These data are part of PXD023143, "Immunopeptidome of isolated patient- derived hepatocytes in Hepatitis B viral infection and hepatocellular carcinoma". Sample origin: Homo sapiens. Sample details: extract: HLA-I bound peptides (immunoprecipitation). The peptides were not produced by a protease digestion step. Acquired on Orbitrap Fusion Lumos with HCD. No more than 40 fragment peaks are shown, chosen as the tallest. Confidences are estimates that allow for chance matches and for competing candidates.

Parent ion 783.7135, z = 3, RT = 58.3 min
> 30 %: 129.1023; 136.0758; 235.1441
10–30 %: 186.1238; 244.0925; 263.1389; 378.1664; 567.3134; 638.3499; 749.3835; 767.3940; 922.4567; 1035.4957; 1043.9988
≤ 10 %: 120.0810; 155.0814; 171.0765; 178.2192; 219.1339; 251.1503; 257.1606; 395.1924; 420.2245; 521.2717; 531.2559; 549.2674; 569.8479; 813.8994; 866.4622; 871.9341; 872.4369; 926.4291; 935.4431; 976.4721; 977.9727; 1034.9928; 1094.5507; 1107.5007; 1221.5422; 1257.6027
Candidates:
- YVDQTDLEKYNNVEAGKYTV, probability 99%
Theoretical neutral mass: 2348.1172 Da; Error: +0.6 ppm; Explained intensity: 74%; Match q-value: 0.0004; From protein: Hydroxymethylglutaryl-CoA synthase, mitochondrial (HMGCS2, P54868); Measured neutral mass: 2348.119 Da; Order not shown by the fragments: Y1-V2, D6-K9, G16-Y18, T19-V20
Ions assigned: immonium Y at 136.0758; int(GK) at 186.1238; y2 at 219.1339; a2 at 235.1441; int(DQ) at 244.0925; int(AGK) at 257.1606; b2 at 263.1389; b3 at 378.1664; int(AGKY) at 420.2245; y5 at 567.3134; y6 at 638.3499; y7-H2O at 749.3835; y7 at 767.3940; y8 at 866.4622; y15²⁺ at 871.9341; y15²⁺ M+1 at 872.4369; y16²⁺ at 922.4567; y17-NH3²⁺ at 977.9727; y18-H2O²⁺ at 1034.9928; y18-NH3²⁺ at 1035.4957; y18²⁺ at 1043.9988; y10 at 1094.5507; y11 at 1257.6027